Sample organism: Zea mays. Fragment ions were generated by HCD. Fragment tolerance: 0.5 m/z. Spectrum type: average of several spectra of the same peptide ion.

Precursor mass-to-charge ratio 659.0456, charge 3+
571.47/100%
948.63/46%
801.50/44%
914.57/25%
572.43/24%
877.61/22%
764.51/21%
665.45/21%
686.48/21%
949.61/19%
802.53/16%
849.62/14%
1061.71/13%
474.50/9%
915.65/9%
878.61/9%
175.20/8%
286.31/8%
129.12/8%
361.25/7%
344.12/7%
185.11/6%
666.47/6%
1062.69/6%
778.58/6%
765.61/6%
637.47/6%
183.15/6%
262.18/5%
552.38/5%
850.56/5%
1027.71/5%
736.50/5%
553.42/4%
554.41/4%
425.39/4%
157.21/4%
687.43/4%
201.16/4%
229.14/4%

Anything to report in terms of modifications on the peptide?
No, none.

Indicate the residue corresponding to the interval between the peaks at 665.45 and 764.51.
Gap: 99.06 | Match: valine (V) | Residue mass: 99.07

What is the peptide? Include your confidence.
VDLSHLVLAILDDPLVSR (prob. 0.99)

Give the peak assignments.
y1-H2O (157.21), y1 (175.20), y2 (262.18), y5++ (286.31), y3 (361.25), y4 (474.50), b5 (552.38), y5-NH3 (554.41), y5 (571.47), y5 13C (572.43), a6 (637.47), b6 (665.45), b6 13C (666.47), y6 (686.48), y6 13C (687.43), a7 (736.50), b7 (764.51), b7 13C (765.61), y7 (801.50), y7 13C (802.53), a8 (849.62), b8 (877.61), b8 13C (878.61), y8 (914.57), y8 13C (915.65), b9 (948.63), b9 13C (949.61), y9 (1027.71), b10 (1061.71), b10 13C (1062.69)

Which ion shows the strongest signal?
The ion y5 gives the peak at m/z 571.47; it corresponds to the last 5 residues (PLVSR), charge 1+.